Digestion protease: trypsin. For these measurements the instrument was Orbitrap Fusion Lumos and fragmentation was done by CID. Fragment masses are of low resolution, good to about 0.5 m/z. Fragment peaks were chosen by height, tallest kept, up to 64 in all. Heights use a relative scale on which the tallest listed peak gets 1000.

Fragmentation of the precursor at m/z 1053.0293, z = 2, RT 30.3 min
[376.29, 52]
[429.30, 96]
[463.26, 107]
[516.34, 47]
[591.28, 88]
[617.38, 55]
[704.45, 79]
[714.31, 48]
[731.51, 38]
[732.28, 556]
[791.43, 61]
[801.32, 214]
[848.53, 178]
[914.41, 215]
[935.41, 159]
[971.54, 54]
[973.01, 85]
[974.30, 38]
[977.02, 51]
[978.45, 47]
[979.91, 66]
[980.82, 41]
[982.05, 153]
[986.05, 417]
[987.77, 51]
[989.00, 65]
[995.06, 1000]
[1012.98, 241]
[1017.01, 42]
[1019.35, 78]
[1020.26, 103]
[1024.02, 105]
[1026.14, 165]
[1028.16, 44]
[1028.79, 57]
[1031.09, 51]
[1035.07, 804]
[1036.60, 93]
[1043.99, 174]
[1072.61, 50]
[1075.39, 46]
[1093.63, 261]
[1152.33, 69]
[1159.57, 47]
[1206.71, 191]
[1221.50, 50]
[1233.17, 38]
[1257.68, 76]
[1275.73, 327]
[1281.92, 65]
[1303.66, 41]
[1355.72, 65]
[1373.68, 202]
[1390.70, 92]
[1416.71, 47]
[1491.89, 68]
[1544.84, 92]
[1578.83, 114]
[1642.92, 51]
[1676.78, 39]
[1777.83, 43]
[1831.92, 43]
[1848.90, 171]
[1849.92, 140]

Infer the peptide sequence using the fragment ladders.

The 2+ precursor at m/z 1053.0293 corresponds to a neutral mass of 2104.044 Da.

y ladder from the C-terminus, baseline water + proton = 19.018:
y1 376.29: +357.27 = K(+229.16)
y2 463.26: +86.97 = S
y3 591.28: +128.02 = Q
y5 791.43: +200.15 = a gap that could be A + E, or L/I + S, or T + V
y6 848.53: +57.10 = G
y7 935.41: +86.88 = S
y8 1036.60: +101.19 = T
y9 1093.63: +57.03 = G
y10 1206.71: +113.08 = L/I
y(n) 1373.68: +166.97 = an unread stretch
y(n) 1676.78: +303.10 = a gap that could be F + R, or M(+15.99) + R
From the last y ion up to MH+: 428.27 = a gap that could be A + Q, after taking off the terminal +229.16

With a proton (1.007) as the starting point, the b ladder from the N-terminus reads:
b2 429.30: +428.29 = a gap that could be A + Q, after taking off the terminal +229.16
b3 516.34: +87.04 = S
b4 617.38: +101.04 = T
b5 732.28: +114.90 = D
b(n) 1257.68: +525.40 = an unread stretch
b(n) 1642.92: +385.24 = an unread stretch
End of the b ladder to MH+ - H2O: 444.12 = a gap that could be K(+229.16) + S

The steps fix [428.29 Da]STD[166.97 Da]LGTSG[200.15 Da]QSK(+229.16), where a mass stands for residues that they leave open. L is written for L/I.

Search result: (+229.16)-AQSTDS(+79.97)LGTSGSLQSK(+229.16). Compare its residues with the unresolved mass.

- (+229.16)-AQ: calculated 428.259, observed 428.29
- S(+79.97): calculated 166.998, observed 166.97
- SL: calculated 200.116, observed 200.15
The whole peptide comes to 2104.045 Da, against 2104.044 measured.

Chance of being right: 99%
Explained peaks: 376.29 -> y1 | 463.26 -> y2 | 591.28 -> y3 | 791.43 -> y5 | 848.53 -> y6 | 935.41 -> y7 | 1036.60 -> y8 | 1093.63 -> y9 | 1206.71 -> y10 | 1373.68 -> y11 | 1676.78 -> y14 | 429.30 -> b2 | 516.34 -> b3 | 617.38 -> b4 | 732.28 -> b5 | 1257.68 -> b10 | 1642.92 -> b14 | 1275.73 -> y11-H3PO4 | 1355.72 -> y11-H2O | 1390.70 -> y12-H3PO4 | 1491.89 -> y13-H3PO4 | 1578.83 -> y14-H3PO4 | 714.31 -> b5-H2O | 801.32 -> b6-H3PO4 | 914.41 -> b7-H3PO4 | 971.54 -> b8-H3PO4 | 1072.61 -> b9-H3PO4 | 1159.57 -> b10-H3PO4 | 1303.66 -> b12-H3PO4 | 1416.71 -> b13-H3PO4 | 1544.84 -> b14-H3PO4 | 1043.99 -> parent-H2O++